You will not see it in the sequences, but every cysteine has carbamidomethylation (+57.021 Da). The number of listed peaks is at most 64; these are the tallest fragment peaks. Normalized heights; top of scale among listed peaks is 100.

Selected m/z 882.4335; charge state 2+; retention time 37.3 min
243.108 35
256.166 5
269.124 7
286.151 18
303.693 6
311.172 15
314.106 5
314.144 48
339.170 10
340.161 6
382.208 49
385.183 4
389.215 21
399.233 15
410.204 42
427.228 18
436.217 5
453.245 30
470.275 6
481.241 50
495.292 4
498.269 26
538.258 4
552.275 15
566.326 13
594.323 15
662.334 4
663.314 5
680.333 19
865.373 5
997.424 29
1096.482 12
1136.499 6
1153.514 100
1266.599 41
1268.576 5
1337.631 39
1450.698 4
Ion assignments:
  389.215 y3
  552.275 y4
  680.333 y5
  997.424 y8
  1096.482 y9
  1153.514 y10
  1266.599 y11
  1337.631 y12
  1450.698 y13
  243.108 b3
  314.144 b4
  427.228 b5
  498.269 b6
  663.314 y5-NH3
  865.373 y7-NH3
  1136.499 y10-NH3
  410.204 b5-NH3
  481.241 b6-NH3
  594.323 b7-NH3
  286.151 a4
  399.233 a5
  256.166 internal ALA
Sequence: AGNALAIGVDSDQYNQK (confidence 0.99)
Modifications: none
Molecular formula: C74H118N22O28
Monoisotopic mass: 1762.8486 Da
Mass error: +2.2 ppm
Backbone bonds with an ion: 10 of 16
Source protein: ABC transporter substrate-binding protein (RAM_04365, A0A9R0NRM1)
Neutral mass: 1762.852 Da
Order not fixed by the main ion series: A1-N3, D10-D12, N15-K17

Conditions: The sample is from Amycolatopsis mediterranei S699. Recorded for this sample: material: cells. Peptides were produced with trypsin as the protease. The spectra were recorded on Q Exactive.